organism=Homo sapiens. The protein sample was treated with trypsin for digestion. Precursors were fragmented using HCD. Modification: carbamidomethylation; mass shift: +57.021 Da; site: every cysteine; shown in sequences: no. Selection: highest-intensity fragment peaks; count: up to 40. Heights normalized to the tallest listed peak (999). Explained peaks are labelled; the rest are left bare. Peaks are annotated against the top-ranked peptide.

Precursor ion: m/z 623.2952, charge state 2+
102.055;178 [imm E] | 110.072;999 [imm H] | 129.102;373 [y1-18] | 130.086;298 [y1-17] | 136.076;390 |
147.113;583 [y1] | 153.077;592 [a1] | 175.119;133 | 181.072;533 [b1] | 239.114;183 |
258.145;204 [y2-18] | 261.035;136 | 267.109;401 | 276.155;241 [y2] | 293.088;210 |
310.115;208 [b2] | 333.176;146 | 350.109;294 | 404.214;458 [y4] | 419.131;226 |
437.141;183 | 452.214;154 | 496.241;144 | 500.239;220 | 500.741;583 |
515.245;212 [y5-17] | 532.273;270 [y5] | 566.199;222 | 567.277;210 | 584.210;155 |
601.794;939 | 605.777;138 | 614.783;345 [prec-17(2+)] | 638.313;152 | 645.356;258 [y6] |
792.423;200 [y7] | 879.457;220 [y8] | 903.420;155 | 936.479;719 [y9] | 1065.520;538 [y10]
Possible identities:
* [Carbamyl]-HEGSFIQGAEK [99%]
Formula: C53H80N16O19
Protein: Complement component C6 (C6, P13671)
Order not fixed by the main ion series: G8-A9